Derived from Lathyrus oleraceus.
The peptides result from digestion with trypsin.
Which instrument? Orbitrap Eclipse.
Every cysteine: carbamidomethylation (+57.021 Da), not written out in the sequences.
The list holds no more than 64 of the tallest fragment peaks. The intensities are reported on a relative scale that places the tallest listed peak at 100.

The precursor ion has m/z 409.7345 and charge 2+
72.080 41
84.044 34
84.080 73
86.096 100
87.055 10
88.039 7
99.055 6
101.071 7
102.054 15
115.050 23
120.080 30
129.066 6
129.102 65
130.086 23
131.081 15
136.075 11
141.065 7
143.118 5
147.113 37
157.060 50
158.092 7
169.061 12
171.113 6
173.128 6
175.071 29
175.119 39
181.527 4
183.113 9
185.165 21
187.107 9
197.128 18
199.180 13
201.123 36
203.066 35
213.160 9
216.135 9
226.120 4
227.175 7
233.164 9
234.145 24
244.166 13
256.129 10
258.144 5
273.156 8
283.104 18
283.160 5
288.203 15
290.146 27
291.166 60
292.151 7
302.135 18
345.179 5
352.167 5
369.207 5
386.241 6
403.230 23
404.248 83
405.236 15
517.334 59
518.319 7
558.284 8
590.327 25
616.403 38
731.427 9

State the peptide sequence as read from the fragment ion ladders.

Precursor m/z 409.7345 at 2+ works out to 817.454 Da neutral mass.

y series from the C-terminal end, starting value H2O + H+ (19.018):
y1 147.113: +128.095 = K
y2 234.145: +87.032 = S
y3 291.166: +57.021 = G
y4 404.248: +113.082 = L/I
y5 517.334: +113.086 = L/I
y6 616.403: +99.069 = V
y7 731.427: +115.024 = D
From the last y ion to the whole peptide (MH+): 87.03 = S

b ions: N-terminus first, starting mass one proton (1.007):
b2 203.066: +202.059 = tentatively A + M, or D + S, order unknown
b3 302.135: +99.069 = V

SDVILGSK is the matched peptide, and its calculated mass is 817.455 Da. These steps cannot tell L from I.

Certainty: 0.99
Matched peaks:
- 86.096: imm(L/I)
- 404.248: y4
- 84.080: imm(K-NH3)
- 129.102: y1-H2O
- 291.166: y3
- 517.334: y5
- 72.080: imm(V)
- 616.403: y6
- 147.113: y1
- 203.066: b2
- 175.071: a2
- 234.145: y2
- 130.086: y1-NH3
- 185.165: internal-VI-CO
- 302.135: b3
- 199.180: internal-IL-CO
- 216.135: y2-H2O
- 213.160: internal-VI
- 731.427: y7
- 273.156: y3-H2O
- 227.175: internal-IL
- 88.039: imm(D)
- 386.241: y4-H2O
- 171.113: internal-LG
- 143.118: internal-LG-CO
- 258.144: internal-LGS